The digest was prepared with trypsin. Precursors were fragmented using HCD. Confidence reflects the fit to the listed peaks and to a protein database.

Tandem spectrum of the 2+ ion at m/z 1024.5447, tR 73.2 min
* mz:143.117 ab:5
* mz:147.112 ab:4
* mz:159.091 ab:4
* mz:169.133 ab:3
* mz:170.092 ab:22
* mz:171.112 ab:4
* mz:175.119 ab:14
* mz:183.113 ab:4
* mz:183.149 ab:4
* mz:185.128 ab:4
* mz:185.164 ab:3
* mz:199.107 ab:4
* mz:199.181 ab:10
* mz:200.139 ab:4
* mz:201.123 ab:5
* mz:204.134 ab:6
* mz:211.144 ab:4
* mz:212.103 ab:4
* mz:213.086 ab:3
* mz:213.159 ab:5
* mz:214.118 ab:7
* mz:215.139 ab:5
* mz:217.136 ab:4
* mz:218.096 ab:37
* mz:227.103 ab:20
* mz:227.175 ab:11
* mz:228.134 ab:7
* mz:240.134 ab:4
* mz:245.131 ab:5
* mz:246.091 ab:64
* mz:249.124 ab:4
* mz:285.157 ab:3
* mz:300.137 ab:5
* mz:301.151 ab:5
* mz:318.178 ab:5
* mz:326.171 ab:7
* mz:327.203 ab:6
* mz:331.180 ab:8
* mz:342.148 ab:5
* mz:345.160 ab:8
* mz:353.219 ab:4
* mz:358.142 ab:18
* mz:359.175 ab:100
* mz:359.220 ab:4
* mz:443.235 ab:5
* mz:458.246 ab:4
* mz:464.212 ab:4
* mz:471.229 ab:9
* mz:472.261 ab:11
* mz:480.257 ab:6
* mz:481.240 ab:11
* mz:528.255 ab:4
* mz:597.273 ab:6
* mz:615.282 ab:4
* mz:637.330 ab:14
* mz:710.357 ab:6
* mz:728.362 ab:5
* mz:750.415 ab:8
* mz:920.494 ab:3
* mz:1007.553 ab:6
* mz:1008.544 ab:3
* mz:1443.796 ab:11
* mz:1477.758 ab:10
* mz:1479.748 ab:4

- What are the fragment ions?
  147.11	y1 +K
204.13	y2 +G
318.18	y3 +N
481.24	y4 +Y
637.33	y6 +GV
750.42	y7 +I
1007.55	y10 +GSI
246.09	b2 +NM
359.18	b3 +I
472.26	b4 +I
301.15	y3-NH3
464.21	y4-NH3
342.15	b3-NH3
218.10	a2
331.18	a3
143.12	int(IG-CO)
171.11	int(IG)
183.11	int(SI-H2O)
185.16	int(IV-CO)
199.11	int(PE-CO)
199.18	int(II-CO)
201.12	int(SI)
213.16	int(IV)
217.14	int(MI-CO)
227.10	int(PE)
227.18	int(II)
245.13	int(MI)
326.17	int(VPE)
358.14	int(PEM)
471.23	int(PEMI)
615.28	int(PEMIGS)

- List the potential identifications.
  NMIIVPEMIGSIIGVYNGK
Match confidence: very likely, 90%

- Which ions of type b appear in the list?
  b2, b3 and b4.

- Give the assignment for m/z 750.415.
  Assignment for m/z 750.415: y7, i.e. the last 7 residues (IGVYNGK), charge 1+.

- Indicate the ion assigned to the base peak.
  m/z 359.175, ion b3, the first 3 residues (NMI), charge 1+.